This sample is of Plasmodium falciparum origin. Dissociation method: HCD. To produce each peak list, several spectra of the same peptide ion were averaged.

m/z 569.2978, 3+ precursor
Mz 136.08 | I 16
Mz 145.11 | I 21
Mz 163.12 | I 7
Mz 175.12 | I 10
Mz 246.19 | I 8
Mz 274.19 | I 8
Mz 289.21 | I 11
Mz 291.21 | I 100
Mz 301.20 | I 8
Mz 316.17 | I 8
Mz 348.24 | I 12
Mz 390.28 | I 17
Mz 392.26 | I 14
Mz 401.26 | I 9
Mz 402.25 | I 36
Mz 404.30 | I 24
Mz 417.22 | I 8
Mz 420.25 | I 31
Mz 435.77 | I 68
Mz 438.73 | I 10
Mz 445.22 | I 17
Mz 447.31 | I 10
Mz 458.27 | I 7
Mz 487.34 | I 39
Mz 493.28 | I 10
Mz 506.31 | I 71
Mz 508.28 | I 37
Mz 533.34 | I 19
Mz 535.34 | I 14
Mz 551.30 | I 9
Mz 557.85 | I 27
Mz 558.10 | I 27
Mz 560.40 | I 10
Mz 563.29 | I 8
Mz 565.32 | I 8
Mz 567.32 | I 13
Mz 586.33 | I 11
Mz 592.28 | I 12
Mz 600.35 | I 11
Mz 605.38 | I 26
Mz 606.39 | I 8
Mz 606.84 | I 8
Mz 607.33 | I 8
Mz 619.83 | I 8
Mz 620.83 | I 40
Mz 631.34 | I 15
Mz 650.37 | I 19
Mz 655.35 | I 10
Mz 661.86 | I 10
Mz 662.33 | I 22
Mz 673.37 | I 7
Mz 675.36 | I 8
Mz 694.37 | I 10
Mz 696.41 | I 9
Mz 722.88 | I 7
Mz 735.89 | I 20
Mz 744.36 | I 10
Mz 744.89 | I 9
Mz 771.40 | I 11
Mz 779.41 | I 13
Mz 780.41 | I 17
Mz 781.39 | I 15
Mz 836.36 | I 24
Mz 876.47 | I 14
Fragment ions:
136.08,imm(Y)
145.11,whole tag
175.12,y(1)
316.17,b(2)
417.22,a(3)
435.77,y(5)^2
445.22,b(3)
493.28,y(6)^2
560.40,y(3)
563.29,precursor-H2O^3
592.28,b(4)
631.34,y(8)^2
744.36,y(10)-NH3^2
836.36,b(6)
Proposed peptide: (itraq4)-GNEFEDYFLK(itraq4)R - 99%
PTMs: an iTRAQ 4-plex tag on the N-terminus and an iTRAQ 4-plex tag on K10
Elemental formula: C73[13C]6H116N18[15N]2O22
Calculated monoisotopic mass: 1704.8715 Da
Explained intensity: 21%